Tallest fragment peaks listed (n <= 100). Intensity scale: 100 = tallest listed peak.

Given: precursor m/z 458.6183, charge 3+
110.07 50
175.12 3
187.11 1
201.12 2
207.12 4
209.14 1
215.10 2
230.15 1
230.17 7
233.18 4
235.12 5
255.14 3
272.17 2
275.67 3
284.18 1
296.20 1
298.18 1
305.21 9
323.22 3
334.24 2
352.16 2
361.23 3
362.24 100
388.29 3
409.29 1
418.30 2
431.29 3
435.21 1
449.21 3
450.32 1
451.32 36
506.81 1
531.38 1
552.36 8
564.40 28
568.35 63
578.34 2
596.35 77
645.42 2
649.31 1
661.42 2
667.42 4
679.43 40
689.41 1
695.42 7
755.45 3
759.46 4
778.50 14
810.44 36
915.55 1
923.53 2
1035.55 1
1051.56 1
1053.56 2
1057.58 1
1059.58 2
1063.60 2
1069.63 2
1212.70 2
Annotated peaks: 451.32 y1, 564.40 y2, 679.43 y3, 778.50 y4, 915.55 y5, 506.81 y6²⁺, 362.24 b1, 596.35 b3, 695.42 b4, 810.44 b5, 923.53 b6, 661.42 y3-H2O, 578.34 b3-H2O, 334.24 a1, 431.29 a2, 568.35 a3, 667.42 a4, 187.11 internal VD-CO, 207.12 internal PH-CO, 215.10 internal VD, 235.12 internal PH, 352.16 internal HVD, 449.21 internal PHVD, 110.07 immonium H, 305.21 tag ion
Top hit: (+304.21)-GPHVDLK(+304.21), 99%
Modifications: a TMTpro tag on the N-terminus and a TMTpro tag on K7
Molecular formula: C50[13C]14H106N12[15N]4O16
Calculated monoisotopic mass: 1372.8324 Da
Precursor error: +0.5 ppm
Bonds covered: 6 of 6
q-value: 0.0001
Species: Mus musculus
Precursor neutral mass: 1372.833 Da
Order taken from the database: none

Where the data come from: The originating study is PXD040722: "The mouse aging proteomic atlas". The biological source of the sample is Mus musculus. Conditions of this sample: strain: C57BL/6J; genotype: wild type; mixed in run: ages 6, 15, 24 and 30 months. Protease used: trypsin. Instrument of acquisition: Orbitrap Fusion Lumos.